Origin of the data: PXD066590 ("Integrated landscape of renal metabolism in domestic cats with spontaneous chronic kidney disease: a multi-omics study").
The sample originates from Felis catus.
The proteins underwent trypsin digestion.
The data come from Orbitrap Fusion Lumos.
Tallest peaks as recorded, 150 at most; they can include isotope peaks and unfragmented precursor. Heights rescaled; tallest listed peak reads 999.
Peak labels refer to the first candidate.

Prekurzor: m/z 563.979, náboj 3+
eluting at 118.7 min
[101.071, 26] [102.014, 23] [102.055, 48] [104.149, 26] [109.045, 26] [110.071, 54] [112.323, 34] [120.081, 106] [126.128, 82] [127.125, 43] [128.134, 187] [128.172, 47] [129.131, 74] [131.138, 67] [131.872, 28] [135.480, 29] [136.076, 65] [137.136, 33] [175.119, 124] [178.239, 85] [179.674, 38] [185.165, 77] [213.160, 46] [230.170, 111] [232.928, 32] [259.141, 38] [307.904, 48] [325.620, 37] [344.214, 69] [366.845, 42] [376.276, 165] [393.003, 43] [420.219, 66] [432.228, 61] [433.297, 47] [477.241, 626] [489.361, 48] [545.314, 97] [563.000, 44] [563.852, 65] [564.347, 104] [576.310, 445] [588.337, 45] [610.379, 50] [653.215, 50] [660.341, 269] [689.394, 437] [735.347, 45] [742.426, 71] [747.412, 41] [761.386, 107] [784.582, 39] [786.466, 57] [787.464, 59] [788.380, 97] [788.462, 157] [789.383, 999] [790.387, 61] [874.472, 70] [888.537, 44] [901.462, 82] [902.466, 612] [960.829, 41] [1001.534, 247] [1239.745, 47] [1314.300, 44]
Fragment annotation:
102.06 imm E
126.13 tag reporter
127.13 tag reporter
128.13 tag reporter
129.13 tag reporter
131.14 tag reporter
175.12 y1
185.17 internal IV-28
213.16 internal IV
230.17 tag ion
259.14 y2-17
420.22 y4
432.23 b2
477.24 y5
545.31 b3
576.31 y6
660.34 b4
689.39 y7
761.39 a5
788.46 y8
789.38 b5
790.39 b5 13C
874.47 a6
902.47 b6
1001.53 b7
Interpretation: (+229.16)-SDIDEIVLVGGSTR, confident, 99%
Molecular formula: C69[13C]4H125N18[15N]O26
Cleavages seen: 10 of 13
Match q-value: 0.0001
Source protein: 78 kDa glucose-regulated protein (HSPA5, A0ABI7ZXH2)
Species: Felis catus
Order not shown by the fragments: S1-D2, G11-T13